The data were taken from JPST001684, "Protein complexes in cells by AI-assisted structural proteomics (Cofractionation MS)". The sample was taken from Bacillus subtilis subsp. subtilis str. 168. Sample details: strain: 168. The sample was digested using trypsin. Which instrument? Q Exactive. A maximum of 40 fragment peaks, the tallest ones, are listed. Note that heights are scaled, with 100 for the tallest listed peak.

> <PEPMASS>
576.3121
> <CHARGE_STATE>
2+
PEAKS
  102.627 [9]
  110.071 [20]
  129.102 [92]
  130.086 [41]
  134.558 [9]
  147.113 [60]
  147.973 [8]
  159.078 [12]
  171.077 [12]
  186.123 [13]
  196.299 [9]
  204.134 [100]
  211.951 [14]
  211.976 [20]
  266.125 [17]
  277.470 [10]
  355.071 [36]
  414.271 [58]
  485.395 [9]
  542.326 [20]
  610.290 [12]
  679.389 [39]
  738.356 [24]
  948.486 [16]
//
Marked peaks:
110.07  imm H
129.10  y1-H2O
130.09  y1-NH3
147.11  y1
159.08  int. GT
186.12  y2-H2O
204.13  y2
266.13  int. HGA
414.27  y4
542.33  y6
610.29  b7
679.39  y7
738.36  b9
948.49  b11
Candidates: {"AGTSGVHGAPLGK": "probable"}
Mods: none | Formula: C49H82N16O16 | Calculated mass: 1150.6095 Da | Precursor mass error: +0.2 ppm | Share of listed intensity explained: 79% | Backbone bonds with an ion: 5 of 12 | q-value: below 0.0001 | Taxon: Bacillus subtilis